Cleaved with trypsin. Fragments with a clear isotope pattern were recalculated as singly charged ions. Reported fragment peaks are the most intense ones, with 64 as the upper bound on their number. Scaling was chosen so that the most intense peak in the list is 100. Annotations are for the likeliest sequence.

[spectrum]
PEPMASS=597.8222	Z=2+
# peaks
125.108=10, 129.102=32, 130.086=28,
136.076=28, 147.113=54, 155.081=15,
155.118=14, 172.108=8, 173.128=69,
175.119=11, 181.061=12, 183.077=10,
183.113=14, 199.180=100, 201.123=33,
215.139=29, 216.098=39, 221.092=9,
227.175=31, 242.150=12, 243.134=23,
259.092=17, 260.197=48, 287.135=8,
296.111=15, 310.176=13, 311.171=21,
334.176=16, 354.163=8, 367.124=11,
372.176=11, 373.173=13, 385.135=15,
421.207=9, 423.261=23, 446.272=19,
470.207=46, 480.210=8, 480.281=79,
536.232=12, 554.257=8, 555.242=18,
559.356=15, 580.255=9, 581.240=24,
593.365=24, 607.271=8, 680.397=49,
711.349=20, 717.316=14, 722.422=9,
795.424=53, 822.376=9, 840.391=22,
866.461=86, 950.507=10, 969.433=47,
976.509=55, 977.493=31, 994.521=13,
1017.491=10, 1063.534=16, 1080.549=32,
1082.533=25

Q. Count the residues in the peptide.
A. It contains 11 residues.

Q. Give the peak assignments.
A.
129.102: y1-H2O
130.086: y1-NH3
136.076: imm Y
147.113: y1
173.128: a2
183.113: b2-H2O
201.123: b2
216.098: int. SQ
221.092: int. GY
260.197: y2
287.135: int. SQA
311.171: b3-H2O
334.176: int. LGY
373.173: int. DSLG
421.207: int. SLGY
423.261: y3
480.281: y4
593.365: y5
680.397: y6
795.424: y7
866.461: y8
976.509: y9-H2O
977.493: y9-NH3
994.521: y9
1063.534: y10-H2O

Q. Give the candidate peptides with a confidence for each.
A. LSQADSLGYLK, 99%

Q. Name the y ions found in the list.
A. y1, y2, y3, y4, y5, y6, y7, y8 and y9.

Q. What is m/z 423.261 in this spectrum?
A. Assignment for m/z 423.261: y3, i.e. the last 3 residues (YLK), charge 1+.

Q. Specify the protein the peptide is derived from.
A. SFRICE_000926 (SFRICE_000926, A0A2H1W1S7, Spodoptera frugiperda), residues 130 to 140; it is shared, with other genes numbering 1.

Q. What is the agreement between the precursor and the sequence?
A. The error is +0.5 ppm, given a calculated m/z of 597.8219.